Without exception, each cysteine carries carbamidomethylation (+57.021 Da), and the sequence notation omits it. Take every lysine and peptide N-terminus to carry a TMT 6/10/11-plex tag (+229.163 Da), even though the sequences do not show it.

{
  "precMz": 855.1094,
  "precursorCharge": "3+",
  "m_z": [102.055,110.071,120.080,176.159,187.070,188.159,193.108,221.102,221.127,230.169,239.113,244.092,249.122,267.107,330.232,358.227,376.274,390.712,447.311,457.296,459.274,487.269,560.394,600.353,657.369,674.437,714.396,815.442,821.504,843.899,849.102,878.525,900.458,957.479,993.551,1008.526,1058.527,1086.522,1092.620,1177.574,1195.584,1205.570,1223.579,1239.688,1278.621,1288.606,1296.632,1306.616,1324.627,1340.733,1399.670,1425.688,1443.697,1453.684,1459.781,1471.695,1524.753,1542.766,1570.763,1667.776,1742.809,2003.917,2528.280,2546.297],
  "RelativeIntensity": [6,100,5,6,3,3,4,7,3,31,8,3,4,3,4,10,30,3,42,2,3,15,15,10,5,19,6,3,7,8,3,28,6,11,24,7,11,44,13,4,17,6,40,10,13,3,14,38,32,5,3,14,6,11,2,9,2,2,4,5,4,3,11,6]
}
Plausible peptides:
#1 QELGGEGGEHTFVDGFNIAK	99%
PTMs: only the fixed ones; Monoisotopic mass: 2562.3120 Da; Precursor mass error: -2.2 ppm; Cleavages seen: 18 of 19; Organism: Nematostella vectensis; Stretches of unproven order: E6-G7
Identified fragments:
ion	m/z
y1	376.274
y2	447.311
y3	560.394
y4	674.437
y5	821.504
y6	878.525
y7	993.551
y8	1092.620
y9	1239.688
y10	1340.733
b1	358.227
b2	487.269
b3	600.353
b4	657.369
b5	714.396
b7	900.458
b8	957.479
b9	1086.522
b10	1223.579
b11	1324.627
b12	1471.695
b13	1570.763
b15	1742.809
b17	2003.917
y11-H2O	1459.781
b10-H2O	1205.570
b11-H2O	1306.616
b12-H2O	1453.684
b14-H2O	1667.776
a1	330.232
a2	459.274
a9	1058.527
a10	1195.584
a11	1296.632
a12	1443.697
a13	1542.766
precursor-H2O+++	849.102
internal-GE	187.070
internal-HT-H2O	221.102
internal-TF-CO	221.127
internal-HT	239.113
internal-GGE	244.092
internal-TF	249.122
internal-EH	267.107
Imm-E	102.055
Imm-H	110.071
Imm-F	120.080
intact tag	230.169

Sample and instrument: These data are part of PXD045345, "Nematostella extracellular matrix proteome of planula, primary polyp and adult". The sample comes from Nematostella vectensis. Experimental condition: material: decellularized mesoglea (extracellular matrix). The proteins had been digested by trypsin. Instrument | Q Exactive.